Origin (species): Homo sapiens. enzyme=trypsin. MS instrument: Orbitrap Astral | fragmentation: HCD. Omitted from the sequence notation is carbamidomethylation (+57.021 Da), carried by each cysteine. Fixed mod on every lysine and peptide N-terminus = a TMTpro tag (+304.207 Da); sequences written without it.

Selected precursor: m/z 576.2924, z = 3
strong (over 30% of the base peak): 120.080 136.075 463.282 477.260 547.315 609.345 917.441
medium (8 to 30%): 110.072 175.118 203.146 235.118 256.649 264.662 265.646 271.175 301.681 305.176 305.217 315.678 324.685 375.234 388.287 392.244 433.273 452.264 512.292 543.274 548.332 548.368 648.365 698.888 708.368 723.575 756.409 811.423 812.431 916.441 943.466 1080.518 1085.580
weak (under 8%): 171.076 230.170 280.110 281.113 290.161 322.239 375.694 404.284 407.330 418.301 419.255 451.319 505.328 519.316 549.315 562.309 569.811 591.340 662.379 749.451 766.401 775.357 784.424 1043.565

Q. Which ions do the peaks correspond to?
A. 175.118 y1 +R; 375.234 y3 +SL; 512.292 y4 +H; 256.649 y4++; 609.345 y5 +P; 305.176 y5++; 756.409 y6 +F; 916.441 y7 +C; 433.273 b1 +Q; 547.315 b2 +N; 648.365 b3 +T; 811.423 b4 +Y; 271.175 y2-NH3; 591.340 y5-H2O; 519.316 a2; 235.118 internal PH; 110.072 H immonium; 120.080 F immonium; 136.075 Y immonium; 812.431 b4 M+1

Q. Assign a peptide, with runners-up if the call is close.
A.
1) QNTYCFPHSLR	99%